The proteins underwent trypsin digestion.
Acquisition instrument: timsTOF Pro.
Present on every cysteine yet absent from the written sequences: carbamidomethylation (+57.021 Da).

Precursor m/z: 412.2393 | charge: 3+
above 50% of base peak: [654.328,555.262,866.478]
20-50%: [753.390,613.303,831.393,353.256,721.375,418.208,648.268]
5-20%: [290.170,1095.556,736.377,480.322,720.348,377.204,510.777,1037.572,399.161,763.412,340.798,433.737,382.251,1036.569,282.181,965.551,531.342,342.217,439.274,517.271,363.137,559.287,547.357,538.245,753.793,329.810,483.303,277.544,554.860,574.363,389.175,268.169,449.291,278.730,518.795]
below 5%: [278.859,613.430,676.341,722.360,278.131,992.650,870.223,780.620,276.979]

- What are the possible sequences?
  1. TPAVLVVHENR, probability 90%

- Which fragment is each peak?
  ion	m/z
y5	654.328
y4	555.262
y7	866.478
y6	753.390
y3	418.208
y6-NH3	736.377
y6^2	377.204
y9 13C	1037.572
y7^2	433.737
y9	1036.569
y8	965.551
y4-NH3	538.245
y9^2	518.795
y4^2	278.131

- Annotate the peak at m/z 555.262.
  Ion: y4. m/z: 555.262. Corresponds to the last 4 residues (HENR), charge 1+.